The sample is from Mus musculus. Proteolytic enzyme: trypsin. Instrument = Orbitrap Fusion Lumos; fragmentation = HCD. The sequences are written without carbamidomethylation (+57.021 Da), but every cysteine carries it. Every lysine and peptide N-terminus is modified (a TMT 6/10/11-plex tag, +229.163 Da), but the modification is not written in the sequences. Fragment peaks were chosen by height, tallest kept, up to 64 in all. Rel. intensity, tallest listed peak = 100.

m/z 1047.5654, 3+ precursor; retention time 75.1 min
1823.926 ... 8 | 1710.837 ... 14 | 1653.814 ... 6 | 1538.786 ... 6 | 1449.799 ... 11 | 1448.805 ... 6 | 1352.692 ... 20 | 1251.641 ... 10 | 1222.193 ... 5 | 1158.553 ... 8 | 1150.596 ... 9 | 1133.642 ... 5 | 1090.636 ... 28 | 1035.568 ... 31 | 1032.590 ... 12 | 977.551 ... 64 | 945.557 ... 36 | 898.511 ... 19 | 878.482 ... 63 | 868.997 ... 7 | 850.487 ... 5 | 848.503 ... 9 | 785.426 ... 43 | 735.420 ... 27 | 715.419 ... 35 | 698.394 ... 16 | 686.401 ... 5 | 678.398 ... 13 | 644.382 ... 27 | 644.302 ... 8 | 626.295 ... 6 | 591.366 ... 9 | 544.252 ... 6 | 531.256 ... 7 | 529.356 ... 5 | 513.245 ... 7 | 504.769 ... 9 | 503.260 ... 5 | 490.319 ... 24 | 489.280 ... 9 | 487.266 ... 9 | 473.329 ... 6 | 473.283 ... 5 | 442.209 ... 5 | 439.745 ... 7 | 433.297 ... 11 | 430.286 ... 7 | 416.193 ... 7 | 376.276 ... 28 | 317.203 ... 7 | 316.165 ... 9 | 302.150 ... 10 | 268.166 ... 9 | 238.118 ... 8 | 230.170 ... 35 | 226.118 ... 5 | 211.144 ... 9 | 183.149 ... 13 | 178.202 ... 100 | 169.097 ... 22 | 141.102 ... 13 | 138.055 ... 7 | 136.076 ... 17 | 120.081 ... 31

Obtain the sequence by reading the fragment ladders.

The precursor m/z of 1047.5654 at charge 3+ translates to a neutral mass of 3139.674 Da.

y ladder from the C-terminus, baseline water + proton = 19.018:
y(n) 473.283: +454.265 = an unread stretch
y(n) 698.394: +225.111 = a gap that may be P + Q (this step gives no order)
y(n) 785.426: +87.032 = S
y(n) 898.511: +113.085 = L/I
y(n) 1035.568: +137.057 = H
y(n) 1150.596: +115.028 = D
y(n) 1251.641: +101.045 = T
y(n) 1352.692: +101.051 = T
y(n) 1538.786: +186.094 = a gap that may be W, or S + V (this step gives no order)
y(n) 1653.814: +115.028 = D
y(n) 1710.837: +57.023 = G
y(n) 1823.926: +113.089 = L/I
What remains between the final y ion and the whole peptide (MH+)? 1316.76 = an unread stretch

With a proton (1.007) as the starting point, the b ladder from the N-terminus reads:
b1 317.203: +316.196 = S with the terminal +229.16
b2 430.286: +113.083 = L/I
b3 529.356: +99.070 = V
b4 644.382: +115.026 = D
b5 715.419: +71.037 = A
b6 878.482: +163.063 = Y
b7 977.551: +99.069 = V
b8 1090.636: +113.085 = L/I

b 1090.636 plus y 1823.926 differs from the neutral mass plus two protons by 227.13 = a gap that may be A + R, or L/I + N, or Q + V (this step gives no order)

From these steps alone: SLVDAYVL<gap 227.13>LGD<gap 186.094>TTDHLS<gap 225.111><gap 454.265>. I and L are not distinguished.

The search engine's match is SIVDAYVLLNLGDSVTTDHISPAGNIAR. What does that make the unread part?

LN accounts for the 227.13 gap (calc. 227.127).
SV accounts for the 186.094 gap (calc. 186.100).
PAG accounts for the 225.111 gap (calc. 225.111).
NIAR accounts for the 454.265 gap (calc. 454.265).
The whole peptide comes to 3139.672 Da, against 3139.674 measured.

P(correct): 99%
Matched peaks:
imm Y: 136.076
int. PA-CO: 141.102
int. PA: 169.097
int. PAG: 226.118
whole tag: 230.170
b(1): 317.203
b(2): 430.286
y(4): 473.283
b(3): 529.356
b(4): 644.382
y(7): 698.394
b(5): 715.419
y(8): 785.426
a(6): 850.487
b(6): 878.482
y(9): 898.511
b(7): 977.551
y(10): 1035.568
b(8): 1090.636
y(11): 1150.596
y(12): 1251.641
y(13): 1352.692
y(15): 1538.786
y(16): 1653.814
y(17): 1710.837
y(18): 1823.926